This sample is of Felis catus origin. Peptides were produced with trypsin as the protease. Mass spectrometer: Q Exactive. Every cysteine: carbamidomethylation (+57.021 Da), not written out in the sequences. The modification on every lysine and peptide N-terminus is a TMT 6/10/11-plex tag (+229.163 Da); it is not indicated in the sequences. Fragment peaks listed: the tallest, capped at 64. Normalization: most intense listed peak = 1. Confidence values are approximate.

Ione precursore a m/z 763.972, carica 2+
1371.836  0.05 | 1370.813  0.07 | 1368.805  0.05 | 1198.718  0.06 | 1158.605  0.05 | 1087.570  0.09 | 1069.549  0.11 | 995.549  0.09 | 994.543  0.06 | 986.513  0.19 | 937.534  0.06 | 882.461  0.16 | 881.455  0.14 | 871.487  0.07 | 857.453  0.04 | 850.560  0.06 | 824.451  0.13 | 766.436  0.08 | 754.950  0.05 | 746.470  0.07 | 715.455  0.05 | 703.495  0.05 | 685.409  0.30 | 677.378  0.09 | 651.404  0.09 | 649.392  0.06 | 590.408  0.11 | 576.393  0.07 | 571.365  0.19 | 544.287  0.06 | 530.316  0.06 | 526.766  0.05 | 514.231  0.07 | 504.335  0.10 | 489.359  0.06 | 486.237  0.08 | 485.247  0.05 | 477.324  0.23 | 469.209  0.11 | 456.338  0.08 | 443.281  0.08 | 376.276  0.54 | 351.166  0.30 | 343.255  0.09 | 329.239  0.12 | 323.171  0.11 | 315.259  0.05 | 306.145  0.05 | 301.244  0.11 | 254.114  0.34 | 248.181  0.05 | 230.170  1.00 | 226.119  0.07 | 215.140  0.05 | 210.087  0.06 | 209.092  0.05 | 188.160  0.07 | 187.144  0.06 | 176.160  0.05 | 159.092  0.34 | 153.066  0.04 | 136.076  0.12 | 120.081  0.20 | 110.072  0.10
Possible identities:
#1 VNSFFITLK	0.99
PTMs: only the fixed ones
Formula: C68[13C]8H121N13[15N]2O17
Theoretical neutral mass: 1525.9274 Da
Intensity explained: 35%
Cleavages seen: 8 of 8
Source protein: Apolipoprotein A-IV (APOA4, M3W955)
Location: 351-359
Species: Felis catus
Neutral mass: 1525.929 Da
Peak labels:
mz,ion
230.170,whole tag
376.276,y1
120.081,immonium F
824.451,b5
329.239,b1
590.408,y3
301.244,a1
677.378,b4
443.281,b2
937.534,b6
649.392,a4
489.359,y2
850.560,y5
530.316,b3
703.495,y4